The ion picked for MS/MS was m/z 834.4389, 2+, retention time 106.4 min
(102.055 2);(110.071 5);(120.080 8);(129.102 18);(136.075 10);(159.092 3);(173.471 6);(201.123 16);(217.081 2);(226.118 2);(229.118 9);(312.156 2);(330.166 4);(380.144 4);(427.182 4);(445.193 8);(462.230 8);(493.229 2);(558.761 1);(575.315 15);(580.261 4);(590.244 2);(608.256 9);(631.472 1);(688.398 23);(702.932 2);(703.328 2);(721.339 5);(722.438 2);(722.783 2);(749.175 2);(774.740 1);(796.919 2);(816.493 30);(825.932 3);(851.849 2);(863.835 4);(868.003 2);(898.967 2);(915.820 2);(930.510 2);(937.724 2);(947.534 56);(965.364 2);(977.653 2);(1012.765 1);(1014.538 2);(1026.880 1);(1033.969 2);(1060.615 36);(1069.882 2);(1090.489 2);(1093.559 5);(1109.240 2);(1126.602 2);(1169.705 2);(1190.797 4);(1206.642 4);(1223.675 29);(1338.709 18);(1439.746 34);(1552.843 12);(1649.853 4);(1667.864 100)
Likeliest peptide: DLTDYLMKILTERG, confident
Modified residues: none; Elemental formula: C73H122N18O24S; Calculated monoisotopic mass: 1666.8600 Da; Precursor error: +1.9 ppm; Bond coverage: 11 of 13; Measured neutral mass: 1666.863 Da
Explained peaks:
* 462.230 = y4
* 575.315 = y5
* 688.398 = y6
* 816.493 = y7
* 947.534 = y8
* 1060.615 = y9
* 1223.675 = y10
* 1338.709 = y11
* 1439.746 = y12
* 1552.843 = y13
* 229.118 = b2
* 330.166 = b3
* 445.193 = b4
* 608.256 = b5
* 721.339 = b6
* 1093.559 = b9
* 1206.642 = b10
* 796.919 = b13^2
* 930.510 = y8-17
* 312.156 = b3-18
* 427.182 = b4-18
* 590.244 = b5-18
* 703.328 = b6-18
* 201.123 = a2
* 580.261 = a5
* 1667.864 = prec
* 217.081 = int. TD
* 380.144 = int. TDY
* 493.229 = int. LTDY
* 102.055 = immonium E
* 136.075 = immonium Y

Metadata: This sample is of Homo sapiens origin. Peptides presented by HLA-DQ8 were immunopurified from one EBV-transformed B lymphoblastoid cell line to identify linear, spliced and modified peptides. The design is a single sample split into HPLC fractions, with no comparison between conditions. Experimental condition: material: B lymphoblastoid cells (EBV-transformed), HLA-DQ8 immunopurified peptides; extract: anti-HLA-DQ immunoaffinity, acid elution. Note that the peptides were measured with no protease digestion. Spectra from Orbitrap Fusion.